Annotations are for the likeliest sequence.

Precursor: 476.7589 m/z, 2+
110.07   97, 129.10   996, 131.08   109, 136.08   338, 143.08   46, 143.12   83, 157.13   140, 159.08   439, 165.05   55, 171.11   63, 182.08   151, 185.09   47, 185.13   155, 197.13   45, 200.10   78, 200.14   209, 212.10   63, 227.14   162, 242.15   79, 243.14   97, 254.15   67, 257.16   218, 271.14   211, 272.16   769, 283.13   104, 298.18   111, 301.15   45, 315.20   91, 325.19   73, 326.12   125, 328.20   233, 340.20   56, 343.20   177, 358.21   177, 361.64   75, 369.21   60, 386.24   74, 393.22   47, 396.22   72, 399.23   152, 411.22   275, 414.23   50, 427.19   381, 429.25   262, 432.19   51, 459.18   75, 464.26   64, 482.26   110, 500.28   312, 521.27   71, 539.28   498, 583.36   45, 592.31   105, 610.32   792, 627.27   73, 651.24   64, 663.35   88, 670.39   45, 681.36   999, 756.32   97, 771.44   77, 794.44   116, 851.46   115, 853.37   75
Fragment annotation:
ion	m/z
y1	182.08
y2	283.13
y3	411.22
y4	482.26
y5	539.28
y6	610.32
y7	681.36
y8	794.44
y9	851.46
b2	159.08
b3	272.16
b4	343.20
b5	414.23
b8	670.39
b9	771.44
y5-H2O	521.27
y6-H2O	592.31
y7-H2O	663.35
b3-H2O	254.15
b4-H2O	325.19
b5-H2O	396.22
a2	131.08
a4	315.20
a5	386.24
int AA	143.08
int GL-CO	143.12
int LA-CO	157.13
int GL	171.11
int LA	185.13
int AAG	200.10
int AK	200.14
int GLA	242.15
int GAK	257.16
int AAGA	271.14
int AGAK	328.20
int GAKT	358.21
Y immonium	136.08
Interpretation: TGLAAGAKTY
Match probability: 99%
Calculated monoisotopic mass: 951.5025 Da
Share of listed intensity explained: 67%
Bonds covered: 9 of 9
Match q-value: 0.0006
Source protein: Carbamoyl-phosphate synthase [ammonia], mitochondrial (CPS1, P31327)
Protein's organism: Homo sapiens
Another precursor seems to contribute: VPEDDGHAL, 2+, precursor 476.72. Ions: b2 197.13, y3 340.20, y6 627.27, y7 756.32, y8 853.37

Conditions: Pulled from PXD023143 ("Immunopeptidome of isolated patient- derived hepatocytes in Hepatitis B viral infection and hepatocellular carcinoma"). The sample was obtained from Homo sapiens. Sample conditions: extract: HLA-I bound peptides (immunoprecipitation). These peptides were analyzed without prior protease digestion. Tandem mass spectra were obtained on Orbitrap Fusion Lumos by means of HCD fragmentation.